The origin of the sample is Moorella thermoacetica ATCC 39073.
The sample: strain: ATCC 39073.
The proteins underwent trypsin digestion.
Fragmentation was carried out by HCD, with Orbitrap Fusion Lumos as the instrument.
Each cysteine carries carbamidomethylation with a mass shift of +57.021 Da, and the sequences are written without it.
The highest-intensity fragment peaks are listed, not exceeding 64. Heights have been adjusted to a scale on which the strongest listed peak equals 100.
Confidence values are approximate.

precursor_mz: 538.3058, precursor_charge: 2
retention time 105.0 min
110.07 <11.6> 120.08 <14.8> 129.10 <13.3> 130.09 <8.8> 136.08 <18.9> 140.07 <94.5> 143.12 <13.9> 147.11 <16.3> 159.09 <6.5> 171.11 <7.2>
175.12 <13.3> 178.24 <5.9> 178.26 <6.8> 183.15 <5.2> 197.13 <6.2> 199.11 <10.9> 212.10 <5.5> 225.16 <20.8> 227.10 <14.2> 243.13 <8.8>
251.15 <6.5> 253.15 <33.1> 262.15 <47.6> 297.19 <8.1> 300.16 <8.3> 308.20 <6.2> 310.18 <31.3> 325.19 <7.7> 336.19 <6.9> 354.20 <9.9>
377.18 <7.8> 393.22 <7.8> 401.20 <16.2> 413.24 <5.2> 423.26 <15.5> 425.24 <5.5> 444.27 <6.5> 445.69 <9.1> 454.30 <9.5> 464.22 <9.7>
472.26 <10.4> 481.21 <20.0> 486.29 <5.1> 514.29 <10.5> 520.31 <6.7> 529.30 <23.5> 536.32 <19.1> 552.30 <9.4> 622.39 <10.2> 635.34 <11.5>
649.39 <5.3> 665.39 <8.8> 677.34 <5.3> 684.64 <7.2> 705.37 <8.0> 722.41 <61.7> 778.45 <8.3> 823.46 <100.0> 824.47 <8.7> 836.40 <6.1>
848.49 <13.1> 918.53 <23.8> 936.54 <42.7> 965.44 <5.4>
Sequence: (ac)-PLTGLEIYK
Confidence in the match: very strong
Mass error: +0.9 ppm; Explained intensity: 61%; Bonds covered: 8 of 8; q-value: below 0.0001; Observed mass: 1074.597 Da
Explained peaks: y1 at 147.11; y2 at 310.18; y3 at 423.26; y4 at 552.30; y5 at 665.39; y6 at 722.41; y7 at 823.46; y8 at 936.54; b1 at 140.07; b2 at 253.15; b3 at 354.20; y1-H2O at 129.10; y1-NH3 at 130.09; y8-H2O at 918.53; b3-H2O at 336.19; b6-H2O at 635.34; a2 at 225.16; parent-H2O++ at 529.30; int(GL-CO) at 143.12; int(GL) at 171.11; int(LE) at 243.13; int(GLE) at 300.16; int(TGLE) at 401.20; int(GLEI) at 413.24; imm(Y) at 136.08
Apparently also in the isolation window: HLTAIIEMLQAMDK [z=3] - b2 at 251.15; y4 at 464.22; b5 at 536.32; b7 at 778.45; y7 at 836.40; y8 at 965.44